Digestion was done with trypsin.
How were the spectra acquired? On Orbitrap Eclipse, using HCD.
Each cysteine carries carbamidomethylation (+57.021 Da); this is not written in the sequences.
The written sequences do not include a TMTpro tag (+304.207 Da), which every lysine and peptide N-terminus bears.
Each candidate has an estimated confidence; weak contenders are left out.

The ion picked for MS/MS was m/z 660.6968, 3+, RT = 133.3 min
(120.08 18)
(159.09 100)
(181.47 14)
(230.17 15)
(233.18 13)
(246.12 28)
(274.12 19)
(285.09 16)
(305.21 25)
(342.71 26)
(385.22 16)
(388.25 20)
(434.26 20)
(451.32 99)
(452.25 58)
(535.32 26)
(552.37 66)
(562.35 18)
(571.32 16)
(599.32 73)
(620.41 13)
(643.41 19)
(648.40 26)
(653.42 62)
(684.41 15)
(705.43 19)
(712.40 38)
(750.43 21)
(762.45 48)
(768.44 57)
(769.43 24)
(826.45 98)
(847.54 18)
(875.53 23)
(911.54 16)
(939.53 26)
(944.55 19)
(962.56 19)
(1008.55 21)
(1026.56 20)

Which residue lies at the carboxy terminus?
Lysine, i.e. K.

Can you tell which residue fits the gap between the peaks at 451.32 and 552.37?
A residue mass of 101.05, that of threonine (T), matches the observed gap of 101.05.

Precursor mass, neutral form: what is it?
Neutral mass: 1979.069 Da; formula: (m/z − 1.00728) × 3.

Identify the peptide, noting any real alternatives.
M[Oxidation]FIGGLSWDTTK (prob. 99%)

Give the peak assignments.
451.32 y1 +K | 552.37 y2 +T | 653.42 y3 +T | 768.44 y4 +D | 452.25 b1 +M[Oxidation] | 599.32 b2 +F | 712.40 b3 +I | 769.43 b4 +G | 826.45 b5 +G | 939.53 b6 +L | 1026.56 b7 +S | 750.43 y4-H2O | 535.32 b2-CH4SO | 648.40 b3-CH4SO | 705.43 b4-CH4SO | 762.45 b5-CH4SO | 875.53 b6-CH4SO | 962.56 b7-CH4SO | 1008.55 b7-H2O | 571.32 a2 | 684.41 a3 | 911.54 a6 | 246.12 internal SW-CO | 274.12 internal SW | 120.08 imm F | 159.09 imm W | 305.21 intact tag

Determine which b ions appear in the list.
b1, b2, b3, b4, b5, b6 and b7.

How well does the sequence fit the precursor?
The theoretical m/z is 660.6967, which gives an error of +0.1 ppm.

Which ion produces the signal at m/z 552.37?
The signal at m/z 552.37 is annotated y2: the last 2 residues (TK), charge 1+.

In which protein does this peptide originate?
Heterogeneous nuclear ribonucleoprotein D0 (HNRNPD, Q14103, Homo sapiens), residues 99 to 110; it is shared, with other genes numbering 1.